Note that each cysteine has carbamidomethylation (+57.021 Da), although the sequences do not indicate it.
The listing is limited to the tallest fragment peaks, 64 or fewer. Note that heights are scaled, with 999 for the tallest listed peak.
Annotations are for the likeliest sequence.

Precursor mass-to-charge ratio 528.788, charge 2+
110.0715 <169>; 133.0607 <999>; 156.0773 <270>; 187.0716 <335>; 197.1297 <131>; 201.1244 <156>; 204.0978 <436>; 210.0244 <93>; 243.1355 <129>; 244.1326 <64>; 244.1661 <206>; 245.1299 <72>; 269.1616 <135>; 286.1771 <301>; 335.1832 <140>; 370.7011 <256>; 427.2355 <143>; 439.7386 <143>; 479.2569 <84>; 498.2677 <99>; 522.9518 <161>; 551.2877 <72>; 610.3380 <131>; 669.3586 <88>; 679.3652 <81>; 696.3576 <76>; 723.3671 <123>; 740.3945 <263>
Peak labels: 133.0607 [y1] | 204.0978 [y2] | 243.1355 [b2] | 669.3586 [b6] | 740.3945 [b7] | 187.0716 [y2-NH3] | 723.3671 [b7-NH3] | 286.1771 [a3]
Candidate: IEAINQAIAN
ID confidence: confident
Modified residues: none; Chemical formula: C45H77N13O16; Calculated mass: 1055.5611 Da; Share of listed intensity explained: 50%; Backbone bonds with an ion: 5 of 9; Protein's organism: Homo sapiens; Stretches of unproven order: I1-E2, A3-Q6

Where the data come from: The origin of the sample is Homo sapiens. Recorded for this sample: strain: HEK293T; material: cell lysate immunoprecipitate; genotype: overexpression of tagged ZMYND8, ubiquitin and SPOP. The peptides result from digestion with trypsin. Instrument | LTQ Orbitrap Elite. The software merged each recognised isotope cluster into one peak at charge 1.